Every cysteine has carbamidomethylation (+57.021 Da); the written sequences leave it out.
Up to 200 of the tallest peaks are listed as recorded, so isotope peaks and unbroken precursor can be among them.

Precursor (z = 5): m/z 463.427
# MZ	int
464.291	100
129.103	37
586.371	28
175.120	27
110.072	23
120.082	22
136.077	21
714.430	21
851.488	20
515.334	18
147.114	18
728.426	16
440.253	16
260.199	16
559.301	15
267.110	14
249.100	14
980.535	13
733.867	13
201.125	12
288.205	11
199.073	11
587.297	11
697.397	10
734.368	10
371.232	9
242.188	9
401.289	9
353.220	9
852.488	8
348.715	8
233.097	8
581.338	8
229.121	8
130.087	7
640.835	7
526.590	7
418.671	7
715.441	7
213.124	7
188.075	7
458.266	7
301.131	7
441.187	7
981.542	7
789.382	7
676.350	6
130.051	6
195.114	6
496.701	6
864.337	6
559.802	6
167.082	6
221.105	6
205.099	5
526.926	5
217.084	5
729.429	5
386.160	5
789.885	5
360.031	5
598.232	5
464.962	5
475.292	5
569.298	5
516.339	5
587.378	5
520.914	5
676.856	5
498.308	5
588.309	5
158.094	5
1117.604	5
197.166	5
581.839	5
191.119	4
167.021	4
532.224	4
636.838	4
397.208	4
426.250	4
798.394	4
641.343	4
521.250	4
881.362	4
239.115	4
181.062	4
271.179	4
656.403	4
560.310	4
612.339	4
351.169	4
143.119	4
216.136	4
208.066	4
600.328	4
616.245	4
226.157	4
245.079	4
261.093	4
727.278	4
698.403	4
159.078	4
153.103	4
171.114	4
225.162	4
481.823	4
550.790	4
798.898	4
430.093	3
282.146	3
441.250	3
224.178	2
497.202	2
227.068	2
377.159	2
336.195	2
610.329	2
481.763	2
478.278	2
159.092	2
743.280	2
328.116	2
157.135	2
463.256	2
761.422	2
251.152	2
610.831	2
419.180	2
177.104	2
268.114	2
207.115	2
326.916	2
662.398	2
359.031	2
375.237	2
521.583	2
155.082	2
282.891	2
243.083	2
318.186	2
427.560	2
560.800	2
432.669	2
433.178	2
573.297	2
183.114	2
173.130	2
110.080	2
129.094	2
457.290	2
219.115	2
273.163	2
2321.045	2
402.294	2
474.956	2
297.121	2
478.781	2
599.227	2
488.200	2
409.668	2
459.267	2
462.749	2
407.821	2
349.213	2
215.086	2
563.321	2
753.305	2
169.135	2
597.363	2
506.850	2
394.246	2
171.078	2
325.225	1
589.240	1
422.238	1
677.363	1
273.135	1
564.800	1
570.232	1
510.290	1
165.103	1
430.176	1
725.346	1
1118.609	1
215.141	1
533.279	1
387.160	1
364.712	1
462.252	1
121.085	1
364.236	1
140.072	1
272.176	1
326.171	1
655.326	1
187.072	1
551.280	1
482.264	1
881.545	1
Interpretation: KLESEMEDAYHEHQANLLR, very high, 99%
Mods: none
Matched intensity: 45%
Species: Homo sapiens
Residues whose order the peaks leave open: K1-L2, E5-M6
Matched peaks: 586.371: y5; 175.120: y1; 110.072: immonium H; 136.077: immonium Y; 714.430: y6; 851.488: y7; 515.334: y4; 440.253: b4-H2O; 559.301: y9 2+; 267.110: int HE; 249.100: int HE-H2O; 980.535: y8; 733.867: y12 2+; 288.205: y2; 199.073: int ES-H2O; 697.397: y6-NH3; 734.368: y12 2+ iso1; 371.232: b3; 242.188: b2; 401.289: y3; 353.220: b3-H2O; 852.488: y7 iso1; 233.097: int EM-CO; 640.835: y10 2+; 458.266: b4; 301.131: int YH; 981.542: y8 iso1; 789.382: y13-H2O 2+; 676.350: y11 2+; 559.802: y9 2+ iso1; 217.084: int ES; 789.885: y13-H2O 2+ iso1; 569.298: b5-H2O; 516.339: y4 iso1; 587.378: y5 iso1; 676.856: y11 2+ iso1; 498.308: y4-NH3; 158.094: y1-NH3; 1117.604: y9; 426.250: y7 2+; 798.394: y13 2+; 239.115: int HE-CO; 271.179: y2-NH3; 351.169: b6-NH3 2+; 245.079: int ED; 261.093: int EM; 698.403: y6-NH3 iso1; 159.078: int DA-CO; 225.162: b2-NH3; 550.790: y9-NH3 2+; 798.898: y13 2+ iso1; 224.178: b2-H2O; 227.068: int ED-H2O; 481.763: y8-H2O 2+; 268.114: int HE iso1; 243.083: int EM-H2O; 427.560: y10 3+; 402.294: y3 iso1; 459.267: b4 iso1; 677.363: y11 2+ iso2; 273.135: int YH-CO; 430.176: int YHE; 725.346: y12-NH3 2+; 1118.609: y9 iso1; 187.072: int DA; 482.264: y8-H2O 2+ iso1

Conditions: Sample species: Homo sapiens. Fragment ions were generated by HCD.